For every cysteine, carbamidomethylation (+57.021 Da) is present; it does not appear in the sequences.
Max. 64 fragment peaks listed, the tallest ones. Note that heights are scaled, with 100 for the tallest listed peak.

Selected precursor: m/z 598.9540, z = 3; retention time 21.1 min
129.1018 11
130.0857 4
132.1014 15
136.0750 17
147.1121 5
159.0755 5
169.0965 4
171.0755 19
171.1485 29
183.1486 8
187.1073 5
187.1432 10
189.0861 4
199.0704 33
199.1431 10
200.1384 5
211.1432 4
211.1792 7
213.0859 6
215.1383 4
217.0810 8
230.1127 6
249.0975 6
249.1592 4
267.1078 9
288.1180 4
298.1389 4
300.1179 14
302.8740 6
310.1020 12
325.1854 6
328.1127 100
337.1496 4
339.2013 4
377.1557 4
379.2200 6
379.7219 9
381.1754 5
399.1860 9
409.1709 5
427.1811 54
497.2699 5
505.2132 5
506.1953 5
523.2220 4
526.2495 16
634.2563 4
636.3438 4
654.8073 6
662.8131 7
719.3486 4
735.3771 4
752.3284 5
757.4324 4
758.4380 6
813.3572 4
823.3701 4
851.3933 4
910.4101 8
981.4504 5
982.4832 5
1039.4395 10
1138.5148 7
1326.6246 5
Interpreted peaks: y1 132.1014 | y4 497.2699 | y8 982.4832 | b2 199.0704 | b3 328.1127 | b4 427.1811 | b5 526.2495 | b8 813.3572 | y6-H2O 735.3771 | b3-H2O 310.1020 | b4-H2O 409.1709 | b15-H2O 2+ 823.3701 | a2 171.0755 | a3 300.1179 | a4 399.1860 | internal VS-H2O 169.0965 | internal VV-CO 171.1485 | internal VS 187.1073 | internal SE-CO 189.0861 | internal VV 199.1431 | internal SE 217.0810 | internal TQ 230.1127 | internal HE-H2O 249.0975 | internal HE 267.1078 | internal SEA 288.1180 | internal QQHE 523.2220
Proposed peptide: (+26)-DGEVVSEATQQQHEVL
Chance of being right: 0.40
Not ruled out: something unlisted (0.60)

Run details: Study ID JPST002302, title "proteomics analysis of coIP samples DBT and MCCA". The sample comes from Mus musculus. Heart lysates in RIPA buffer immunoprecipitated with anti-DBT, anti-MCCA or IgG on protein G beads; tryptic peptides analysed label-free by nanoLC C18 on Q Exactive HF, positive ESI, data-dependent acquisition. The sample: genotype: wild type; treatment: anti-MCCA antibody pull-down. Proteins were digested with trypsin. The experiment used HCD for fragmentation.